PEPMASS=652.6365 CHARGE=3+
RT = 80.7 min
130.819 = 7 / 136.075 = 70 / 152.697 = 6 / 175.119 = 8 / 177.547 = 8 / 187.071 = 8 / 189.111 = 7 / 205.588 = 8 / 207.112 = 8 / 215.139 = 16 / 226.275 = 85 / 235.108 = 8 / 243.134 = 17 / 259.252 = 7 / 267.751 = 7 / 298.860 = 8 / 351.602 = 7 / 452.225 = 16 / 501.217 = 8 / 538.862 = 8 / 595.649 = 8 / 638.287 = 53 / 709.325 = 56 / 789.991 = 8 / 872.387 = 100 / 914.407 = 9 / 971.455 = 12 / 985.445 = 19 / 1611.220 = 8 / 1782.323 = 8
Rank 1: IEEELGENAVYAGESW(+3.99)R
Confidence in the match: 0.85
Lower-ranked matches: none close
Calculated mass: 1954.8909 Da; Precursor error: -1.6 ppm; Matched intensity: 68%; Bonds covered: 9 of 16; Neutral mass: 1954.888 Da; Residues whose order the peaks leave open: I1-E2, L5-N8, G13-E14, S15-W16
Peak identities:
130.819 = 7 <unknown> / 136.075 = 70 <immonium Y> / 152.697 = 6 <unknown> / 175.119 = 8 <y1> / 177.547 = 8 <unknown> / 187.071 = 8 <internal GE> / 189.111 = 7 <unknown> / 205.588 = 8 <unknown> / 207.112 = 8 <internal YA-CO> / 215.139 = 16 <a2> / 226.275 = 85 <unknown> / 235.108 = 8 <internal YA> / 243.134 = 17 <b2> / 259.252 = 7 <unknown> / 267.751 = 7 <unknown> / 298.860 = 8 <unknown> / 351.602 = 7 <unknown> / 452.225 = 16 <y3> / 501.217 = 8 <b4> / 538.862 = 8 <unknown> / 595.649 = 8 <unknown> / 638.287 = 53 <y5> / 709.325 = 56 <y6> / 789.991 = 8 <unknown> / 872.387 = 100 <y7> / 914.407 = 9 <b8> / 971.455 = 12 <y8> / 985.445 = 19 <b9> / 1611.220 = 8 <unknown> / 1782.323 = 8 <unknown>

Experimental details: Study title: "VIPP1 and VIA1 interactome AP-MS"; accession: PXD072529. Organisms in this study: Synechocystis sp. PCC 6803 and Chlamydomonas reinhardtii. Sample details: extract: co-immunoprecipitation eluate, in-gel trypsin digest. Proteolysis was carried out with trypsin. Fragmentation technique: HCD.